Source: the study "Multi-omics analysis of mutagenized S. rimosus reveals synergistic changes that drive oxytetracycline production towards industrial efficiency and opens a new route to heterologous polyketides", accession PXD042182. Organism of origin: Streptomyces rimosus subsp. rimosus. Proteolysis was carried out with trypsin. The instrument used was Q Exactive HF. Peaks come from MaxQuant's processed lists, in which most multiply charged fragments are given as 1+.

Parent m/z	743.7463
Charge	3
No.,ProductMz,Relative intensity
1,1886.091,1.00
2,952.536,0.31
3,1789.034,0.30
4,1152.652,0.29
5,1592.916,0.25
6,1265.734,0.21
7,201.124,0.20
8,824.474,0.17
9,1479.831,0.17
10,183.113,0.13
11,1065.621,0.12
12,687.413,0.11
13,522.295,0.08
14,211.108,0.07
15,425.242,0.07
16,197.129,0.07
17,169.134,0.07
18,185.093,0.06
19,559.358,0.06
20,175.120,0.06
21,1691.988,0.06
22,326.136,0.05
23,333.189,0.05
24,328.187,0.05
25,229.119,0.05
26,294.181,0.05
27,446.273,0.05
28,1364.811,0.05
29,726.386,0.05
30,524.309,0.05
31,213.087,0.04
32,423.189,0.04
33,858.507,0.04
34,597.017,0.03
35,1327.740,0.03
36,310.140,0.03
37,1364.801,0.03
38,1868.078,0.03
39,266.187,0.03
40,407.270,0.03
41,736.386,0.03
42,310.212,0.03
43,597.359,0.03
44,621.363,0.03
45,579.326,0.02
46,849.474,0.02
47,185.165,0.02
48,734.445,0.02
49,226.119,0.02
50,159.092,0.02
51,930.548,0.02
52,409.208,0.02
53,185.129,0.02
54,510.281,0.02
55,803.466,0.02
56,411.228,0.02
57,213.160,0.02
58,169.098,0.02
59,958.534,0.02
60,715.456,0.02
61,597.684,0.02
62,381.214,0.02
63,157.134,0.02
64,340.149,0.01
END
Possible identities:
- EVDPPVLDVLSLGAHQLLGTR, very strong
Mods: none | Elemental formula: C99H165N27O31 | Backbone bonds with an ion: 17 of 20 | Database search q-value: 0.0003 | Precursor neutral mass: 2228.217 Da
Explained peaks:
| m/z | ion |
|---|---|
| 175.12 | y1 |
| 333.19 | y3 |
| 446.27 | y4 |
| 559.36 | y5 |
| 687.41 | y6 |
| 824.47 | y7 |
| 952.54 | y9 |
| 1065.62 | y10 |
| 1152.65 | y11 |
| 1265.73 | y12 |
| 1364.80 | y13 |
| 1479.83 | y14 |
| 1592.92 | y15 |
| 1691.99 | y16 |
| 1789.03 | y17 |
| 1886.09 | y18 |
| 229.12 | b2 |
| 524.31 | y10-H2O 2+ |
| 1868.08 | y18-H2O |
| 211.11 | b2-H2O |
| 326.14 | b3-H2O |
| 423.19 | b4-H2O |
| 201.12 | a2 |
| 169.13 | int(PV-CO) |
| 185.09 | int(DP-CO) |
| 185.17 | int(VL-CO) |
| 197.13 | int(PV) |
| 213.09 | int(DP) |
| 213.16 | int(VL) |
| 294.18 | int(PPV) |
| 310.14 | int(DPP) |
| 310.21 | int(PVL) |
| 328.19 | int(VLD) |
| 409.21 | int(VDPP) |
| 425.24 | int(PVLD) |
| 522.30 | int(PPVLD) |
| 621.36 | int(PPVLDV) |